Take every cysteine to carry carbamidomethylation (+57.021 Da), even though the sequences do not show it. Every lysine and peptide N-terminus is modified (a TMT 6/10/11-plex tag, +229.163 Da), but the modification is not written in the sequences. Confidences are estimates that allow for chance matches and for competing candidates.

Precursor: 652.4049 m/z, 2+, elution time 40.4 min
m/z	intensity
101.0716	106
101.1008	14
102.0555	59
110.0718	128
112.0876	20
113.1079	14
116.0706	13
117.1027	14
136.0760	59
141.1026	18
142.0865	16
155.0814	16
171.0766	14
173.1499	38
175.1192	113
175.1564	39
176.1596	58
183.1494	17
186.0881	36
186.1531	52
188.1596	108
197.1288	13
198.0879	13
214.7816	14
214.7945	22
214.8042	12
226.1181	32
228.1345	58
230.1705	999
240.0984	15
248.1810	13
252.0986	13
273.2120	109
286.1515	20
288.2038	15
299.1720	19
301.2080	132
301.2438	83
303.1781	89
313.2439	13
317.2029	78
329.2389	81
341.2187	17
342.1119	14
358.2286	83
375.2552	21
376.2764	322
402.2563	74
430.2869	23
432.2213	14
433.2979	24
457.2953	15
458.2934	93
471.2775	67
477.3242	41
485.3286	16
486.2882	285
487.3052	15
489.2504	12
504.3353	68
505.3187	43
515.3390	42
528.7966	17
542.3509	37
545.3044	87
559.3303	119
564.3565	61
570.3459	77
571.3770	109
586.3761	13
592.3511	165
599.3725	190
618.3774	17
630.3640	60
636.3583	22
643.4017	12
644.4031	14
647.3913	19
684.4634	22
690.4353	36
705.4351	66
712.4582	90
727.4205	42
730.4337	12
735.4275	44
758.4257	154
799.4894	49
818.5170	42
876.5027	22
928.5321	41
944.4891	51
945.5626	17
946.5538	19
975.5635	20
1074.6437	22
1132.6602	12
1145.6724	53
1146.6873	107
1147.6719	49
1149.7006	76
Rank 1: AGQLISEK
Confidence: 0.99
Other contenders: none close
Modifications: only the fixed ones | Precursor mass error: +3.0 ppm | Intensity explained: 50% | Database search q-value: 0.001 | Source protein: Nebulin-related-anchoring protein (Nrap, Q80XB4) | Location: 706-713 | Species: Mus musculus | Measured neutral mass: 1302.795 Da
Interpreted peaks:
ion	m/z
imm Q	101.0716
imm E	102.0555
intact tag	230.1705
a(1)	273.2120
internal GQL	299.1720
b(1)	301.2080
b(2)	358.2286
y(1)	376.2764
a(3)	458.2934
b(3)	486.2882
y(2)-H2O	487.3052
y(2)	505.3187
a(4)	571.3770
y(3)	592.3511
b(4)	599.3725
precursor-H2O 2+	643.4017
a(5)	684.4634
y(4)	705.4351
b(5)	712.4582
b(6)	799.4894
y(5)	818.5170
b(7)	928.5321

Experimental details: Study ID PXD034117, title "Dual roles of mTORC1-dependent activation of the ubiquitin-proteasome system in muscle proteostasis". Taxon: Mus musculus. The sample: material: skeletal muscle. The peptides result from digestion with trypsin. Instrument: Q Exactive HF.